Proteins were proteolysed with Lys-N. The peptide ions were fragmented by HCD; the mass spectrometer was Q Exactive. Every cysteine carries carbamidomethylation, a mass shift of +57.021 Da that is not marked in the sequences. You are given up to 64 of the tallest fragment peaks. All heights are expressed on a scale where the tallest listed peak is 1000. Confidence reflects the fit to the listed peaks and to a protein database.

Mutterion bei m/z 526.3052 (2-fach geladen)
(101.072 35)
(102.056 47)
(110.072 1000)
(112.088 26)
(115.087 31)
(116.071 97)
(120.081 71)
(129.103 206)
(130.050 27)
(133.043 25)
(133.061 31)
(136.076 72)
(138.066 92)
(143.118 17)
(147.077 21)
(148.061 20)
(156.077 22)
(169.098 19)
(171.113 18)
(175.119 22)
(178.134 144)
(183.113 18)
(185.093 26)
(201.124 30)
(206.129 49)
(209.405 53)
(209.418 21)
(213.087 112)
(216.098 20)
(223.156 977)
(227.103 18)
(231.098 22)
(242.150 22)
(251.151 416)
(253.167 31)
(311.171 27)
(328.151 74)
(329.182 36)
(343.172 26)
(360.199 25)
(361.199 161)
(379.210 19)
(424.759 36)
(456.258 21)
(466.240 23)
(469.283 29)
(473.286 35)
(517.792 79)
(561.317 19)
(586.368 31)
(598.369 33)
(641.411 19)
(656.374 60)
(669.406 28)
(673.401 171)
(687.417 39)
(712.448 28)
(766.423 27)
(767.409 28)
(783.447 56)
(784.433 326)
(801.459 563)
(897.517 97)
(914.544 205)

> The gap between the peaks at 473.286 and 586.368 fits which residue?
Delta = 113.082; match: leucine or isoleucine (L/I) (residue mass 113.084).

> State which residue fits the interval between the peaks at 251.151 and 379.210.
The match is glutamine (Q): gap 128.059, residue mass 128.059.

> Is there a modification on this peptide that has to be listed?
None to report.

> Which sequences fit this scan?
HIQSIIRAN (0.99)

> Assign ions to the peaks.
101.072	Imm-Q
110.072	Imm-H
112.088	Imm-R-NH3
133.061	y1
183.113	internal-SI-H2O
201.124	internal-SI
216.098	internal-QS
223.156	a2
242.150	internal-IQ
251.151	b2
311.171	internal-IQS-H2O
329.182	internal-IQS
343.172	y3-NH3
360.199	y3
361.199	b3-H2O
379.210	b3
424.759	b7^2
456.258	y4-NH3
466.240	b4
473.286	y4
517.792	prec-NH3^2
561.317	b5-H2O
586.368	y5
656.374	y6-NH3
673.401	y6
783.447	y7-H2O
784.433	y7-NH3
801.459	y7
897.517	y8-NH3
914.544	y8

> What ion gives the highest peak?
m/z 110.072 is labelled Imm-H, which refers to the immonium ion of histidine.